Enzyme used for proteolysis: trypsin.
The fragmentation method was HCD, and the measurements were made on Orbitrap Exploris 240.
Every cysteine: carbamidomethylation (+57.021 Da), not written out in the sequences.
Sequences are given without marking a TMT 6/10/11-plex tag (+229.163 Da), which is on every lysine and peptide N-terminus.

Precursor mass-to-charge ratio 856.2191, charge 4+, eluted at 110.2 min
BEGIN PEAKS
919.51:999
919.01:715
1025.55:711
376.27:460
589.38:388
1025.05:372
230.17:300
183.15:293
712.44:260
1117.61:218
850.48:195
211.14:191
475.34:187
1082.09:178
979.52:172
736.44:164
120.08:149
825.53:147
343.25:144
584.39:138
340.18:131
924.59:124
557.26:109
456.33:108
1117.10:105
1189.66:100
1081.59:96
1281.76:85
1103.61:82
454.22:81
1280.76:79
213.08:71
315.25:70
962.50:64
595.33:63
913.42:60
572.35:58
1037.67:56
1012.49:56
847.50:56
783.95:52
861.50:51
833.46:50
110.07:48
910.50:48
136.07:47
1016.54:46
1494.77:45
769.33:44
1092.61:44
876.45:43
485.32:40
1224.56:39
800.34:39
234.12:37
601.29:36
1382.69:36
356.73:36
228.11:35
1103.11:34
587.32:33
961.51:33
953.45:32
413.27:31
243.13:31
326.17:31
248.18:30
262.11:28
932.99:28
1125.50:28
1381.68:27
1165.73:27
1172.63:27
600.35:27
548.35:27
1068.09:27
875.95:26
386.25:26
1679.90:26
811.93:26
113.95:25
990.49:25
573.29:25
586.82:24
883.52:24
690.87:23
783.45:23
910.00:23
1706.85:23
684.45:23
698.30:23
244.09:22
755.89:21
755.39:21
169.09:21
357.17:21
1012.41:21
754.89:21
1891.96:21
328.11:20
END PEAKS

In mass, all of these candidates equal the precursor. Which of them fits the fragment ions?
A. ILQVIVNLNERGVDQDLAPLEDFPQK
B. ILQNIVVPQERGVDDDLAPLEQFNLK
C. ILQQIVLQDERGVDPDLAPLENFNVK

Chosen: C (ILQQIVLQDERGVDPDLAPLENFNVK).

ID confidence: very high
Peak annotations: imm(F) 120.08, int(AP) 169.09, int(PL-CO) 183.15, int(PL) 211.14, int(DP) 213.08, intact tag 230.17, int(NF-CO) 234.12, int(LE) 243.13, int(QD) 244.09, int(NF) 262.11, a(1) 315.25, int(PDL) 326.17, int(DPD) 328.11, int(PLE) 340.18, b(1) 343.25, int(LQD) 357.17, y(1) 376.27, int(PLEN) 454.22, b(2) 456.33, y(2) 475.34, y(3)-NH3 572.35, b(3) 584.39, y(8)-NH3^2 586.82, y(8)-NH3^2+i 587.32, y(3) 589.38, y(8)^2 595.33, int(PLENF) 601.29, a(4) 684.45, b(4) 712.44, y(4) 736.44, b(11)^2 783.45, b(5) 825.53, y(5)-NH3 833.46, y(5) 850.48, b(13)^2 861.50, b(14)-H2O^2 910.00, b(14)-NH3^2 910.50, b(14)^2 919.01, b(14)^2+i 919.51, b(6) 924.59, y(6)-H2O 961.51, y(6)-NH3 962.50, y(6) 979.52, b(16)-NH3^2 1016.54, b(16)^2 1025.05, b(16)^2+i 1025.55, b(7) 1037.67, b(17)^2 1081.59, b(17)^2+i 1082.09, y(7) 1092.61, b(18)^2 1117.10, b(18)^2+i 1117.61, b(8) 1165.73, y(8)-NH3 1172.63, y(8) 1189.66, b(9) 1280.76, b(9)+i 1281.76